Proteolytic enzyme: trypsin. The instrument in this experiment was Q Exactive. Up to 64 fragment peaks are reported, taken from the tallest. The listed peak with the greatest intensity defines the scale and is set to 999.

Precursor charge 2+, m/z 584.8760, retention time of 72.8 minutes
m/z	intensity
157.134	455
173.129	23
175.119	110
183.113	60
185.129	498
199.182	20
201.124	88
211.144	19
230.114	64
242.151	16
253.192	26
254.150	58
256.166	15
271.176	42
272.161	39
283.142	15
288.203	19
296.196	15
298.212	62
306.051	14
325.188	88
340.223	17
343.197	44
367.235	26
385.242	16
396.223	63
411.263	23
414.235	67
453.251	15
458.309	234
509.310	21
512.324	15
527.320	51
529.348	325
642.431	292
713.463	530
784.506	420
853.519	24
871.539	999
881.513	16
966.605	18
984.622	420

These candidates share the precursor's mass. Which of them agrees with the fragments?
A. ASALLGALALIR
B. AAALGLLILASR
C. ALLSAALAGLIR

Pick C, ALLSAALAGLIR. Matches among the b and y ions: 5 for A, 1 for B and 13 for C.

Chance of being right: 0.99
Fragment assignments:
871.539: y9+
713.463: y7+
185.129: b2+
157.134: a2+
784.506: y8+
984.622: y10+
529.348: y5+
642.431: y6+
458.309: y4+
175.119: y1+
201.124: int LS
230.114: int SAA
298.212: b3+
183.113: int LS-H2O
254.150: int LSA-H2O
527.320: b6+
343.197: int LSAA
271.176: y2-NH3+
272.161: int LSA
367.235: b4-H2O+
853.519: y9-H2O+
173.129: int LS-CO
509.310: b6-H2O+
288.203: y2+
966.605: y10-H2O+
242.151: int LAG
385.242: b4+
512.324: y5-NH3+
256.166: int AAL